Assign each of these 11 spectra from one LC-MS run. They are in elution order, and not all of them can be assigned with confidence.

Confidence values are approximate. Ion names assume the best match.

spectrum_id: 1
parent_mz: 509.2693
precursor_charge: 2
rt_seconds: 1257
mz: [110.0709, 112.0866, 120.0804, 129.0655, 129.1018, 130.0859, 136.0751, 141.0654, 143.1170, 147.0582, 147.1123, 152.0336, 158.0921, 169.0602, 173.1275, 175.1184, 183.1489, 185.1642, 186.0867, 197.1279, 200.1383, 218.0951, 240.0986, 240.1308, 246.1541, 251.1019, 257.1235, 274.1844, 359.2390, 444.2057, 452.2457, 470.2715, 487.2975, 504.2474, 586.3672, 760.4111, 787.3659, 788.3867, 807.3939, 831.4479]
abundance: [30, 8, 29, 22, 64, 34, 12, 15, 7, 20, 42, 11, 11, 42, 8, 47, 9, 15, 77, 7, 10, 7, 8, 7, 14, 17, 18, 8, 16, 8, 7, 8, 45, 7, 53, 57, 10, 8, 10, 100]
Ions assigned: 112.0866 [imm R-NH3] | 158.0921 [a2] | 169.0602 [b2-NH3] | 175.1184 [y1] | 186.0867 [b2] | 240.0986 [b3-NH3] | 246.1541 [y2] | 257.1235 [b3] | 359.2390 [y3] | 470.2715 [y4-NH3] | 487.2975 [y4] | 586.3672 [y5] | 760.4111 [y6] | 831.4479 [y7]
Best match: GQAC[+71.0371]VQLAR picked at isotope +1 - 90%
From protein: 28S rRNA (uridine-N(3))-methyltransferase (SPOUT1, Q5T280)

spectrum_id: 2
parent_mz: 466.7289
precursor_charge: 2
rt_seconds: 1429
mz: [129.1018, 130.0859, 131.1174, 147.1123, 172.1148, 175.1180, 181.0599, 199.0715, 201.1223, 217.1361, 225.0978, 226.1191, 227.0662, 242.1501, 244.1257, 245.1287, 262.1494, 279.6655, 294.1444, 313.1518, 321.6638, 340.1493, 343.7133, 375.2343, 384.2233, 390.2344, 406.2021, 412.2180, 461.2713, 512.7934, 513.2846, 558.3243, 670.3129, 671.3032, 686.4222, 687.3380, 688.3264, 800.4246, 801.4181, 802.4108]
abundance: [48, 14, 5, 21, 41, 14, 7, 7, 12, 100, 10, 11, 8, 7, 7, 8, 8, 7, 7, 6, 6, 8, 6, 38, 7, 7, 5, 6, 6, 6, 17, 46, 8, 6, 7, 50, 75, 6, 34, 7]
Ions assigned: 175.1180 [y1] | 181.0599 [internal N(-17.03)T-H2O] | 199.0715 [internal N(-17.03)T] | 201.1223 [internal LS] | 217.1361 [a2] | 245.1287 [b2] | 262.1494 [y2] | 375.2343 [y3] | 670.3129 [y6-H2O] | 671.3032 [b6] | 688.3264 [y6] | 801.4181 [y7]
Best match: MIN(-17.03)TDLSR - 55%

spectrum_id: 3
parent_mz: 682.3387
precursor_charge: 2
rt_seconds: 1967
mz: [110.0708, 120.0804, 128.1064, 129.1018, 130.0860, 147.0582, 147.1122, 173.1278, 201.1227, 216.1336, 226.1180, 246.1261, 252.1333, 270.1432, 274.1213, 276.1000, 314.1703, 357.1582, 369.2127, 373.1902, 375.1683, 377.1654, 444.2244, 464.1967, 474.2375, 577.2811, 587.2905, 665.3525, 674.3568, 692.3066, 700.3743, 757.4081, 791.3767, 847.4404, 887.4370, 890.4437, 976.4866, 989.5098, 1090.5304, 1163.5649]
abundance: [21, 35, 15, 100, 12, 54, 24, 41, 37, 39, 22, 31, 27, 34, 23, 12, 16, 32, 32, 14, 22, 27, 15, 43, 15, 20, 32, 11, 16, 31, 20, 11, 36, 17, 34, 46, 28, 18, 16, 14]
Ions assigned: 173.1278 [a2] | 201.1227 [b2] | 314.1703 [internal VVD] | 357.1582 [b3-H2O] | 373.1902 [internal C[+71.0371]VV] | 375.1683 [b3] | 377.1654 [y3] | 464.1967 [y4] | 474.2375 [b4] | 577.2811 [y5] | 692.3066 [y6] | 791.3767 [y7] | 890.4437 [y8] | 989.5098 [y9] | 1163.5649 [y10]
Best match: VTC[+71.0371]VVVDISKDD - 90%

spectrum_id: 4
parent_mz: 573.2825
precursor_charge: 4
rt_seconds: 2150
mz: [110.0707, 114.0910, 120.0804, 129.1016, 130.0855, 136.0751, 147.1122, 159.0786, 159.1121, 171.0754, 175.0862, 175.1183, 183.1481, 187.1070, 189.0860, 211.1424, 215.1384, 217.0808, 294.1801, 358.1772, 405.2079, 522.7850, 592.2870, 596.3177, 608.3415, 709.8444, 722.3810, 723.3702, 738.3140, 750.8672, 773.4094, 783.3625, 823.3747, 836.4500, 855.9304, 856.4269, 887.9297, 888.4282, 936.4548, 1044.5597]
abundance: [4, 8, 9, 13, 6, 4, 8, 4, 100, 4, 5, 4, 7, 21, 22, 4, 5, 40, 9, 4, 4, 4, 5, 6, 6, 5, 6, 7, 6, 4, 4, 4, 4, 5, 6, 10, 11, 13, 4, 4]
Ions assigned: 110.0707 [imm H] | 120.0804 [imm F] | 129.1016 [y1-H2O] | 130.0855 [y1-NH3] | 147.1122 [y1] | 159.1121 [a2] | 183.1481 [internal LP-CO] | 187.1070 [b2] | 189.0860 [internal SE-CO] | 211.1424 [internal LP] | 217.0808 [internal SE] | 294.1801 [y2] | 358.1772 [internal PIM(+15.99)] | 405.2079 [y3-H2O] | 592.2870 [y14+++] | 608.3415 [y5] | 722.3810 [y6] | 855.9304 [y14-CH4SO++] | 856.4269 [y14-CH4SO++ M+1] | 887.9297 [y14++] | 888.4282 [y14++ M+1]
Best match: SVSELPIM(+15.99)HQDW(+15.99)LNGKEFK - 25%

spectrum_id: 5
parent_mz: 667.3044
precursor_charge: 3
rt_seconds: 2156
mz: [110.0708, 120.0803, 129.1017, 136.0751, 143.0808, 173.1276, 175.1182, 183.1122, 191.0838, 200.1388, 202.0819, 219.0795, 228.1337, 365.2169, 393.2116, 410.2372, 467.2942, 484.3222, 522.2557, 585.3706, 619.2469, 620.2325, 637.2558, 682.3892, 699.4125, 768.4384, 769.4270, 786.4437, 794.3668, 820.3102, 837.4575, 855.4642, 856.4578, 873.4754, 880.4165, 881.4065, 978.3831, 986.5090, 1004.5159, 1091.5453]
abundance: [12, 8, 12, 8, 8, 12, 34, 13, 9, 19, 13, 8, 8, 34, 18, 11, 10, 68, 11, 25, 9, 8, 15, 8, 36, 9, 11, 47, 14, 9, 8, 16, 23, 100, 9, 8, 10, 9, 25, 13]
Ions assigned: 175.1182 [y1] | 191.0838 [internal SM-CO] | 200.1388 [a2] | 202.0819 [internal SN] | 219.0795 [internal SM] | 228.1337 [b2] | 410.2372 [b4-H3PO4] | 467.2942 [y4-NH3] | 484.3222 [y4] | 585.3706 [y5] | 619.2469 [b5-H2O] | 620.2325 [b5-NH3] | 637.2558 [b5] | 682.3892 [y6-NH3] | 699.4125 [y6] | 768.4384 [y7-H2O] | 786.4437 [y7] | 855.4642 [y8-H2O] | 873.4754 [y8] | 978.3831 [b9-H2O] | 986.5090 [y9-H2O] | 1004.5159 [y9] | 1091.5453 [y10]
Best match: QVS(+79.97)LESNASMSSNTPLVR - 95%
Precursor error: -8.4 ppm
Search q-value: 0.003
From protein: Fibroblast growth factor receptor 3 (FGFR3, P22607)

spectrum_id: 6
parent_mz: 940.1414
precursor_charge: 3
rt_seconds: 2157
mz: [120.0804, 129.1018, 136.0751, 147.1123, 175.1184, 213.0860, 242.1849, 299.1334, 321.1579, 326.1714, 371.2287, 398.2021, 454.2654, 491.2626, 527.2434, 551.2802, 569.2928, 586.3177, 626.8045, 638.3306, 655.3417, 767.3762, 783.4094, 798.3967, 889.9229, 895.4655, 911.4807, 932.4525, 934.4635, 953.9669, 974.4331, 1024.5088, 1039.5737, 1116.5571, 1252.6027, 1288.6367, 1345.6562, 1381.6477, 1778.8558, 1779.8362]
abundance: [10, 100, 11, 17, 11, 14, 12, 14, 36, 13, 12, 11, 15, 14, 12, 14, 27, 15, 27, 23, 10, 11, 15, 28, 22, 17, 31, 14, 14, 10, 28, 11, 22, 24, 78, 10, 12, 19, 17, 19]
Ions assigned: 120.0804 [imm F] | 129.1018 [y1-H2O] | 147.1123 [y1] | 213.0860 [internal PD] | 242.1849 [b2] | 299.1334 [internal PSN] | 321.1579 [y2] | 326.1714 [internal PDI] | 371.2287 [b3] | 398.2021 [internal PSNV] | 454.2654 [b4-H2O] | 491.2626 [y4] | 527.2434 [internal PSNVE] | 569.2928 [b5-NH3] | 586.3177 [b5] | 626.8045 [y10++] | 638.3306 [y5] | 767.3762 [y6] | 783.4094 [b14++] | 798.3967 [b7] | 889.9229 [y15++] | 895.4655 [y7] | 911.4807 [b8] | 953.9669 [y16++] | 1024.5088 [y8] | 1039.5737 [b9] | 1116.5571 [y19++] | 1252.6027 [y10] | 1381.6477 [y11]
Best match: KLETNPDIKPSNVEPMEKEFGLC[+71.0371]K picked at isotope +1 - 90%
From protein: Guanine nucleotide-binding protein-like 3 (GNL3, Q9BVP2)

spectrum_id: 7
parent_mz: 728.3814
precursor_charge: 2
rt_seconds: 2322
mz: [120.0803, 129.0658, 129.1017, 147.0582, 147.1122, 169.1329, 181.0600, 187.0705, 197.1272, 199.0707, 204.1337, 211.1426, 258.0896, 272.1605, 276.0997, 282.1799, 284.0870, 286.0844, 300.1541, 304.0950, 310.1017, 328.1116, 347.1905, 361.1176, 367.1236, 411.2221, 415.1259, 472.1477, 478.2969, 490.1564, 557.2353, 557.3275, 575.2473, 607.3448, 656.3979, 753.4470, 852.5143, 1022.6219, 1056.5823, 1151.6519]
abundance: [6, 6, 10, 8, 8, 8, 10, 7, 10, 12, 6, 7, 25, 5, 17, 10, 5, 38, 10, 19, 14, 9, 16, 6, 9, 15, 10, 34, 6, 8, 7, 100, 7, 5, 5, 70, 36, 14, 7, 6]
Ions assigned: 129.1017 [y1-H2O] | 147.1122 [y1] | 169.1329 [internal VP-CO] | 187.0705 [internal EG] | 197.1272 [internal VP] | 211.1426 [internal PL] | 276.0997 [a2] | 282.1799 [internal PLA] | 286.0844 [b2-H2O] | 300.1541 [internal EGI] | 304.0950 [b2] | 347.1905 [y3] | 361.1176 [internal C[+71.0371]EG] | 411.2221 [internal PLAE] | 415.1259 [b3-H2O] | 472.1477 [b4-H2O] | 478.2969 [internal PVPLA] | 490.1564 [b4] | 557.3275 [y5] | 607.3448 [internal PVPLAE] | 656.3979 [y6] | 753.4470 [y7] | 852.5143 [y8] | 1022.6219 [y10] | 1151.6519 [y11]
Best match: EC[+71.0371]EGIVPVPLAEK picked at isotope +1 - 90%
From protein: Small ribosomal subunit protein bS6m (MRPS6, P82932)

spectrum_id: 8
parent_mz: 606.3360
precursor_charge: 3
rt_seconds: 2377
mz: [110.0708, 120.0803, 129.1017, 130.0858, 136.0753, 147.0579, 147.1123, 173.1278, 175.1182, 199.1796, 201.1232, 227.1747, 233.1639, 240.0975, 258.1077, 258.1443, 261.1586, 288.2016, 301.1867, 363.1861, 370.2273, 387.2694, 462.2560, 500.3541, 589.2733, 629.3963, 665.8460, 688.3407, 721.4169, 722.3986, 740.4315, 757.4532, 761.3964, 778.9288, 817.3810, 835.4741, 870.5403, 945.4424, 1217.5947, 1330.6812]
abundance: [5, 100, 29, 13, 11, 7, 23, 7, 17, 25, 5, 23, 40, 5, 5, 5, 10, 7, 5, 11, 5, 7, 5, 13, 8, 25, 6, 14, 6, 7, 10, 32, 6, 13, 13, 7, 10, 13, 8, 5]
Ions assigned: 175.1182 [y1] | 288.2016 [y2] | 370.2273 [y6-H2O++] | 387.2694 [y3] | 500.3541 [y4] | 589.2733 [b5] | 629.3963 [y5] | 688.3407 [b6] | 740.4315 [y6-NH3] | 757.4532 [y6] | 817.3810 [b7] | 870.5403 [y7] | 945.4424 [b8]
Best match: KGTQC[+71.0371]VEQIQELVLR picked at isotope +2 - 90%
From protein: BRCA2 and CDKN1A-interacting protein (BCCIP, Q9P287)

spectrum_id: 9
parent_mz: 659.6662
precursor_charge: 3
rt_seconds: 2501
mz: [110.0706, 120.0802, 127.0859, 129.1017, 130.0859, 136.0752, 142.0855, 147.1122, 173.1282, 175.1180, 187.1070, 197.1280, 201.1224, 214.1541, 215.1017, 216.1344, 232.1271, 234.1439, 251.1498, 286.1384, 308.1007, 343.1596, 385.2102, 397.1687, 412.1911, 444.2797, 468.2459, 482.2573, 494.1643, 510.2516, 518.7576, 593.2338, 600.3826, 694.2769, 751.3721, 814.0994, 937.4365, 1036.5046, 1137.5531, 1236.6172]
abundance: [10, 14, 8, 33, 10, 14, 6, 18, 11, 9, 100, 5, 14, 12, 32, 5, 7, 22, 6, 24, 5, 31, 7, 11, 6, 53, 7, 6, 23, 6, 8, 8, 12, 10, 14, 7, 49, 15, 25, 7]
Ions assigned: 129.1017 [y1-H2O] | 130.0859 [y1-NH3] | 147.1122 [y1] | 173.1282 [internal VT-CO] | 187.1070 [a2] | 201.1224 [internal VT] | 215.1017 [b2] | 216.1344 [y2-H2O] | 234.1439 [y2] | 286.1384 [internal IGD] | 308.1007 [internal C[+47.9847]R] | 343.1596 [b3] | 444.2797 [y4] | 494.1643 [internal GEC[+47.9847]R] | 518.7576 [y9++] | 600.3826 [y5] | 751.3721 [y6] | 937.4365 [y8] | 1036.5046 [y9] | 1137.5531 [y10] | 1236.6172 [y11]
Best match: DVQIGDIVTVGEC[+47.9847]RPLSK - 40%

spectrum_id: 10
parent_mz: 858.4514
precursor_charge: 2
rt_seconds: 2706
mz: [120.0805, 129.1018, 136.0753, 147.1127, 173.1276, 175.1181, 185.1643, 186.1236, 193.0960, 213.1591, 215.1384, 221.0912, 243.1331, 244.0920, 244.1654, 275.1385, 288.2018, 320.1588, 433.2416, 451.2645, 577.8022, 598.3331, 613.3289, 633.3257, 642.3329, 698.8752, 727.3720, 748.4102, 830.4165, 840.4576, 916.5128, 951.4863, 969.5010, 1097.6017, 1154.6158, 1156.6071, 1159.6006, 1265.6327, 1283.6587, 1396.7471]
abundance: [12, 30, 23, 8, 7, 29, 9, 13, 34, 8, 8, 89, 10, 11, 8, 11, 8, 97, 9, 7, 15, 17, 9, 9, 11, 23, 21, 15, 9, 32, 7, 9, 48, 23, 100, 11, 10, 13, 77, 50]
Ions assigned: 120.0805 [imm F] | 136.0753 [imm Y] | 175.1181 [y1] | 185.1643 [internal VL-CO] | 186.1236 [internal GK] | 193.0960 [a2] | 213.1591 [internal VL] | 215.1384 [internal LE-CO] | 221.0912 [b2] | 243.1331 [internal LE] | 288.2018 [y2] | 320.1588 [b3] | 433.2416 [b4] | 451.2645 [y3] | 598.3331 [y4] | 633.3257 [b11++] | 642.3329 [y10++] | 698.8752 [y11++] | 727.3720 [y5] | 748.4102 [y12++] | 840.4576 [y6] | 951.4863 [y7-H2O] | 969.5010 [y7] | 1097.6017 [y8] | 1154.6158 [y9] | 1265.6327 [b11] | 1283.6587 [y10] | 1396.7471 [y11]
Best match: GYVLEGKELEFYLR - 99%
Precursor error: -2.8 ppm
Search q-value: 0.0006
From protein: Small ribosomal subunit protein eS8 (RPS8, P62241)
Specificity: one end was not made by the enzyme

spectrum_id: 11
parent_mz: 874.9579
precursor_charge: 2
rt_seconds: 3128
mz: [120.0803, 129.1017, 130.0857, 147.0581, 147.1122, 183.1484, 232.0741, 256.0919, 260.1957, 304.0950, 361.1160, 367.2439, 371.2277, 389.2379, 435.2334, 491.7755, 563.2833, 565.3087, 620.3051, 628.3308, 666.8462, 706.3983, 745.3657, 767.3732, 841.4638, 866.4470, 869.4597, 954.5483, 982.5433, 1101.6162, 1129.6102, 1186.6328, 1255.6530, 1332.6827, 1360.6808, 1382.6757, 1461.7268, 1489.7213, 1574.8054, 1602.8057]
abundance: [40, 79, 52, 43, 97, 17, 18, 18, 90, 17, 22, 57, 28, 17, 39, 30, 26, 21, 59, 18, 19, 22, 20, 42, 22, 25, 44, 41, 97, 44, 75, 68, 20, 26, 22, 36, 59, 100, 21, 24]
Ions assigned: 120.0803 [imm F] | 129.1017 [y1-H2O] | 130.0857 [y1-NH3] | 147.1122 [y1] | 183.1484 [a2] | 232.0741 [internal GC[+71.0371]] | 260.1957 [y2] | 304.0950 [internal C[+71.0371]E] | 361.1160 [internal GC[+71.0371]E] | 367.2439 [b3] | 371.2277 [y3-H2O] | 389.2379 [y3] | 435.2334 [b7++] | 491.7755 [b8++] | 563.2833 [y4] | 565.3087 [b9++] | 620.3051 [y5] | 706.3983 [b6] | 745.3657 [b12++] | 767.3732 [y6] | 841.4638 [a7] | 866.4470 [p-NH3++] | 869.4597 [b7] | 954.5483 [a8] | 982.5433 [b8] | 1101.6162 [a9] | 1129.6102 [b9] | 1186.6328 [b10] | 1332.6827 [a11] | 1360.6808 [b11] | 1382.6757 [y11] | 1461.7268 [a12] | 1489.7213 [b12] | 1574.8054 [a13] | 1602.8057 [b13]
Best match: PLRPQNYLFGC[+71.0371]ELK - 90%
From protein: Nucleophosmin (NPM1, P06748)

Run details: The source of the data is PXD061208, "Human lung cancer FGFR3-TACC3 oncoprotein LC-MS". Species: Homo sapiens. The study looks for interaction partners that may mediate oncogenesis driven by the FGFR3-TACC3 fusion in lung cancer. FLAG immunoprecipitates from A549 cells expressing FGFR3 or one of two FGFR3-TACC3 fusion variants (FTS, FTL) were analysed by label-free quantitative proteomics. RIPA lysis, anti-FLAG M2 bead immunoprecipitation, FASP trypsin digestion; nanoLC (C18, 60 min gradient) on Orbitrap Exploris 480 with FAIMS (-40/-60 V), DDA HCD, label-free. Recorded for this sample: strain: A549; material: cell lysate immunoprecipitate; genotype: FGFR3 overexpression; extract: anti-FLAG immunoprecipitation. The proteins were cleaved with trypsin. The measurements used Orbitrap Exploris 480 as the mass spectrometer and HCD for fragmentation.